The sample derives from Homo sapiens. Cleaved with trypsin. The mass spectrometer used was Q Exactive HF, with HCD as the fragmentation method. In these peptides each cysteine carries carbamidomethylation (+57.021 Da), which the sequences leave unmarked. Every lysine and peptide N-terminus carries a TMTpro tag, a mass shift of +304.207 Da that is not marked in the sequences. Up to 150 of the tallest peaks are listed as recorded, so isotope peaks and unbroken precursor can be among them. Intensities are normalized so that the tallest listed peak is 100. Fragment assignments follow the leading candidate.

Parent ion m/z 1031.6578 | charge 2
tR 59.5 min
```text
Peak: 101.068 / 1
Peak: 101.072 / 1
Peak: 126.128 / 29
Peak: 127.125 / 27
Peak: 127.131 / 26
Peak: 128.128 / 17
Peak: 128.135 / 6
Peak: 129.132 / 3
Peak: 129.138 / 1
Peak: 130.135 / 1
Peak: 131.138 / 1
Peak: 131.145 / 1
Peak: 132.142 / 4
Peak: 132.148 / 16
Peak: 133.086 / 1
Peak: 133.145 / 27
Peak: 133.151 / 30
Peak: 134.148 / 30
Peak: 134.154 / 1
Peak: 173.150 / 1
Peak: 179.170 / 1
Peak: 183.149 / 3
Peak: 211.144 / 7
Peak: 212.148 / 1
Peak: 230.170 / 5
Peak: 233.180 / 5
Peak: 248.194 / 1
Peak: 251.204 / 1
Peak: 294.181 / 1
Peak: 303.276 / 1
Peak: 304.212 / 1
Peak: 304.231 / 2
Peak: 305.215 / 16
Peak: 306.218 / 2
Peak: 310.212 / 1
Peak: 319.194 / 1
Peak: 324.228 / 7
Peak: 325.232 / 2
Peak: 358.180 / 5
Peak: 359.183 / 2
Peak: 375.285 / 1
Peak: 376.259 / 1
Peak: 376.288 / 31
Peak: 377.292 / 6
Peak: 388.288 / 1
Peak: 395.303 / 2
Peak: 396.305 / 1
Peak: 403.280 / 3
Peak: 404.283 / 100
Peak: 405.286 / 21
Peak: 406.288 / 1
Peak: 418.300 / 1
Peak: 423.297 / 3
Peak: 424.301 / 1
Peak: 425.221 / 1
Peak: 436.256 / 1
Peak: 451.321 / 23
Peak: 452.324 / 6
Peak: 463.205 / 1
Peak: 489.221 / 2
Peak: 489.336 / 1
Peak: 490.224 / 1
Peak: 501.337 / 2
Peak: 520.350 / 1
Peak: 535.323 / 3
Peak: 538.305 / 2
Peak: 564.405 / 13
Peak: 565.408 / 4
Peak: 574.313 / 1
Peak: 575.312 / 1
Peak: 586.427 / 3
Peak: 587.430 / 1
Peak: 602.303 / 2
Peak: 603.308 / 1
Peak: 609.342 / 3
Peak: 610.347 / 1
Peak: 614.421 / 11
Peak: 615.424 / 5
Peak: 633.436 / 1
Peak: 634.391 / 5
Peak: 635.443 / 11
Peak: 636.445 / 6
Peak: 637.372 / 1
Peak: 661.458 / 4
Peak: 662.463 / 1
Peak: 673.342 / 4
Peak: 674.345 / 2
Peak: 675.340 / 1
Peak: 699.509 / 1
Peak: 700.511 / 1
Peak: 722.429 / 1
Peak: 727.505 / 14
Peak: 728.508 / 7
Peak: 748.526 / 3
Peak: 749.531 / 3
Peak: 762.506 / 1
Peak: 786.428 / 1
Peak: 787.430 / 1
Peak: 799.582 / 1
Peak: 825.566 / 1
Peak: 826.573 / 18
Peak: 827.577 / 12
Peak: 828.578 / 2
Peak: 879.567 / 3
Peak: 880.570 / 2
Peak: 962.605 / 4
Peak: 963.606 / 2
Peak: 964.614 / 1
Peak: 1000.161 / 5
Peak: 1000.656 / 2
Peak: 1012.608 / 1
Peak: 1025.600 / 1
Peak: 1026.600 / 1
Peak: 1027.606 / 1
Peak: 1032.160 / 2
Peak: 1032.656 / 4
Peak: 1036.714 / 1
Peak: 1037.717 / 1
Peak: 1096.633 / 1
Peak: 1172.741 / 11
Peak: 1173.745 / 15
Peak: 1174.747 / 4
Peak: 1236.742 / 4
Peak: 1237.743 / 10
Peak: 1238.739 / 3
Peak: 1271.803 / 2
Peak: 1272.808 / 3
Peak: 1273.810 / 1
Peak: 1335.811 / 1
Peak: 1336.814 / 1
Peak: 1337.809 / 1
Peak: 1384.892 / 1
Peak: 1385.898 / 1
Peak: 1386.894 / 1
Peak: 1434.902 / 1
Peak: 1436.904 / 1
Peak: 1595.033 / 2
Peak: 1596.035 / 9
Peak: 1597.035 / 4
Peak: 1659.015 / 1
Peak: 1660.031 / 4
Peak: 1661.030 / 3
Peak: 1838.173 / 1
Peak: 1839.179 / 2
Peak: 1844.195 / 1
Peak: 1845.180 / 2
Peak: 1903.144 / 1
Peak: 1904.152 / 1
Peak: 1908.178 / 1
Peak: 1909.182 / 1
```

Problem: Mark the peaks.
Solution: 451.321 (y1), 564.405 (y2), 635.443 (y3), 748.526 (y4), 879.567 (y5), 1026.600 (y6), 1236.742 (y8), 1335.811 (y9), 1659.015 (y12), 404.283 (b1), 501.337 (b2), 614.421 (b3), 727.505 (b4), 826.573 (b5), 1036.714 (b7), 962.605 (y6-CH4SO), 1172.741 (y8-CH4SO), 1271.803 (y9-CH4SO), 1384.892 (y10-CH4SO), 1595.033 (y12-CH4SO), 1434.902 (b11-CH4SO), 376.288 (a1), 586.427 (a3), 699.509 (a4), 183.149 (internal PI-CO), 211.144 (internal PI), 310.212 (internal IVP), 324.228 (internal PII), 358.180 (internal PIM[Oxidation]), 423.297 (internal PIIV), 463.205 (internal M[Oxidation]MLA), 489.221 (internal PIM[Oxidation]M), 520.350 (internal PIIVP), 602.303 (internal PIM[Oxidation]ML), 633.436 (internal PIIVPI), 673.342 (internal PIM[Oxidation]MLA), 305.215 (intact tag), 126.128 (tag reporter), 127.125 (tag reporter), 127.131 (tag reporter), 128.128 (tag reporter), 128.135 (tag reporter), 129.132 (tag reporter), 129.138 (tag reporter), 130.135 (tag reporter), 131.138 (tag reporter), 131.145 (tag reporter), 132.142 (tag reporter), 132.148 (tag reporter), 133.145 (tag reporter), 133.151 (tag reporter), 134.148 (tag reporter), 134.154 (tag reporter), 212.148 (internal PI isotope), 306.218 (intact tag isotope), 325.232 (internal PII isotope), 359.183 (internal PIM[Oxidation] isotope), 377.292 (a1 isotope), 405.286 (b1 isotope), 406.288 (b1 2nd isotope), 424.301 (internal PIIV isotope), 452.324 (y1 isotope), 490.224 (internal PIM[Oxidation]M isotope), 565.408 (y2 isotope), 587.430 (a3 isotope), 603.308 (internal PIM[Oxidation]ML isotope), 615.424 (b3 isotope), 636.445 (y3 isotope), 674.345 (internal PIM[Oxidation]MLA isotope), 728.508 (b4 isotope), 749.531 (y4 isotope), 827.577 (b5 isotope), 828.578 (b5 2nd isotope), 880.570 (y5 isotope), 963.606 (y6-CH4SO isotope), 964.614 (y6-CH4SO 2nd isotope), 1027.606 (y6 isotope), 1037.717 (b7 isotope), 1173.745 (y8-CH4SO isotope), 1174.747 (y8-CH4SO 2nd isotope), 1336.814 (y9 isotope), 1337.809 (y9 2nd isotope), 1385.898 (y10-CH4SO isotope), 1386.894 (y10-CH4SO 2nd isotope)

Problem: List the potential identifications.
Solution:
#1 VPIIVPIM[Oxidation]MLAIK [0.95]

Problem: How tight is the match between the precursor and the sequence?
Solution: Taking 1031.6550 as the calculated m/z, the error equals +2.7 ppm.

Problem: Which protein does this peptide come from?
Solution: AP-3 complex subunit beta-1 (AP3B1, O00203), residues 144 to 156; it is shared, with other genes numbering 1.

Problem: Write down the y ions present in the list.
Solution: y1, y2, y3, y4, y5, y6, y8, y9 and y12.